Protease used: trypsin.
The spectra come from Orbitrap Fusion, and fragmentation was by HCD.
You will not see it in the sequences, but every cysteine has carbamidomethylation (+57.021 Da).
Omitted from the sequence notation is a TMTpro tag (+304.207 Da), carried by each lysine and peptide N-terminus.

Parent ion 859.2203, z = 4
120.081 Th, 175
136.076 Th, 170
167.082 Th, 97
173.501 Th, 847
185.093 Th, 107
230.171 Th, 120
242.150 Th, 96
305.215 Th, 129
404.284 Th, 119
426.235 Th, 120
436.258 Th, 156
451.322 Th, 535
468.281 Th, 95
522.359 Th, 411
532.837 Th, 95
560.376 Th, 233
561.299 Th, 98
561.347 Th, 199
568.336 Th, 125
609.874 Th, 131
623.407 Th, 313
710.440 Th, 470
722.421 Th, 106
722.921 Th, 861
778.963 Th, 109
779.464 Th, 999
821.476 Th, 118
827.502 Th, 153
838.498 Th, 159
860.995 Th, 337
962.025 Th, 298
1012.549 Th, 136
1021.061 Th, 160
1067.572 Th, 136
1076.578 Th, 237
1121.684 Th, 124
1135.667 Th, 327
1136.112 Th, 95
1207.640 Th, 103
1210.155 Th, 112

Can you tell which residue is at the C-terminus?
Lysine (K).

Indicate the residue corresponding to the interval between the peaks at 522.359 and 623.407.
Measured gap 101.048 versus residue mass 101.048: a match to threonine (T).

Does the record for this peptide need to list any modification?
Yes. Present: deamidation on Q4.

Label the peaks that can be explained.
y1 +K 451.32, y2 +A 522.36, y3 +T 623.41, y4 +S 710.44, y5 +Q 838.50, y8 +PSL 1135.67, y8++ 568.34, b4++ 532.84, b5 +G 1121.68, b5++ 561.35, b6++ +P 609.87, b8++ +PE 722.92, b9++ +I 779.46, b10++ +Y 861.00, b12++ +SD 962.03, b13++ +T 1012.55, b14++ +Q 1076.58, y5-NH3 821.48, b14-H2O++ 1067.57, internal-PS-H2O 167.08, internal-PS 185.09, internal-LQ 242.15, internal-PSLQ 426.24, immonium F 120.08, immonium Y 136.08, intact tag 305.22

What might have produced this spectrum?
KTPQ[+0.9840]GPPEIYSDTQFPSLQSTAK
Estimated confidence: highly likely

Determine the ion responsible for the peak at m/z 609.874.
The ion at m/z 609.874 is b6++, corresponding to the first 6 residues (KTPQGP), charge 2+.